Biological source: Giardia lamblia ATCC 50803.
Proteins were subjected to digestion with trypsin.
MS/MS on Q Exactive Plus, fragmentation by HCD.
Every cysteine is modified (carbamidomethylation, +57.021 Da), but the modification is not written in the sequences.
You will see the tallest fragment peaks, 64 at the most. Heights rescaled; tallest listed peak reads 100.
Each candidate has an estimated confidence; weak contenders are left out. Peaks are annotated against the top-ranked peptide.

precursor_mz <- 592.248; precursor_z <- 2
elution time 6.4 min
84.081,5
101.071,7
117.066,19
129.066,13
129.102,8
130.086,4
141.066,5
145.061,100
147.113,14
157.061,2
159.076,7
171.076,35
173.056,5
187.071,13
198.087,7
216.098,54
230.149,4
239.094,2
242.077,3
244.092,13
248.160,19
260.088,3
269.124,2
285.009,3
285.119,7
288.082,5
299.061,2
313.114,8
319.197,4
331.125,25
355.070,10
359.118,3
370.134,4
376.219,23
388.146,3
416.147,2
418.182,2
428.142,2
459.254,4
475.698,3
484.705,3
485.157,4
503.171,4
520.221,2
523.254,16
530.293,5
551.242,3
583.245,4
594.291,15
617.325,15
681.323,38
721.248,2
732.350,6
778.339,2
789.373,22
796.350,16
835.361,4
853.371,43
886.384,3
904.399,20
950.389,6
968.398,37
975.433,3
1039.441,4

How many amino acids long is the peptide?
13 residues long.

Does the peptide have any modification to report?
Yes, this peptide has oxidation on M9.

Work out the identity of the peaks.
84.08 imm K-NH3, 101.07 int GA-CO, 117.07 a2, 129.07 int GA, 129.10 y1-H2O, 130.09 y1-NH3, 141.07 int SA-H2O, 145.06 b2, 147.11 y1, 159.08 int SA, 173.06 int DG, 187.07 int AD, 198.09 b3-H2O, 216.10 b3, 230.15 y2-H2O, 242.08 int GDS-H2O, 244.09 int GAD, 248.16 y2, 260.09 int GDS, 288.08 int DGD, 313.11 b4-H2O, 319.20 y3, 331.13 b4, 359.12 int ADGD, 370.13 b5-H2O, 376.22 y4, 388.15 b5, 418.18 y9-H2O^2, 459.25 y5-CH4SO, 475.70 y10-H2O^2, 484.71 y10^2, 503.17 b6, 520.22 y11^2, 523.25 y5, 530.29 y6-CH4SO, 583.25 precursor-H2O^2, 594.29 y6, 617.33 y7-CH4SO, 681.32 y7, 732.35 y8-CH4SO, 778.34 y8-H2O, 789.37 y9-CH4SO, 796.35 y8, 835.36 y9-H2O, 853.37 y9, 904.40 y10-CH4SO, 950.39 y10-H2O, 968.40 y10, 975.43 y11-CH4SO, 1039.44 y11

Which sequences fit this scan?
SGADGDSAM(ox)GATK
Confidence in the match: 99%

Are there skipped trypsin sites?
There are none.